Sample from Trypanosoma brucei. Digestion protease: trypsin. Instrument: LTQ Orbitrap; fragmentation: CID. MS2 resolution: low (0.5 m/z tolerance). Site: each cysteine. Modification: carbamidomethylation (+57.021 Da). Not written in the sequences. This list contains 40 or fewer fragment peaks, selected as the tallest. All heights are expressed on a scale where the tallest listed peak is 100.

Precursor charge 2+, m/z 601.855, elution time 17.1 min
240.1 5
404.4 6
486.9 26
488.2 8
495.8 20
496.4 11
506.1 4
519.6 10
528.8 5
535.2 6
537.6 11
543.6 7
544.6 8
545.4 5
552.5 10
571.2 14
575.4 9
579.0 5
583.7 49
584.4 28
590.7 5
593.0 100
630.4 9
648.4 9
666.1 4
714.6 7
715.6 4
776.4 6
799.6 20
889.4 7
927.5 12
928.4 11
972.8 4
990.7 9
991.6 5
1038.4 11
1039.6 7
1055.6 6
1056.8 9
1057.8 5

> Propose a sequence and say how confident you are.
VLTLKEDKEK
Confidence in the match: 99%

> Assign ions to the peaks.
593.0: prec-18^2 | 486.9: y8-18^2 | 799.6: b7 | 537.6: b5-18 | 519.6: y4 | 552.5: y9^2 | 990.7: y8 | 648.4: y5 | 1056.8: b9 | 630.4: y5-18 | 543.6: y9-18^2 | 404.4: y3 | 776.4: y6 | 1057.8: b9 iso1 | 991.6: y8 iso1 | 972.8: y8-18

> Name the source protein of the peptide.
glutamine--tRNA ligase (Tb09.160.3730, Q38F32), residues 603 to 612.

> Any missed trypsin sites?
Cleavage was missed after K5 and K8, for a total of 2.

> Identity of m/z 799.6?
It is b7 at m/z 799.6: the first 7 residues (VLTLKED), charge 1+.

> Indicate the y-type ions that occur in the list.
y3, y4, y5, y6, y8 and y9.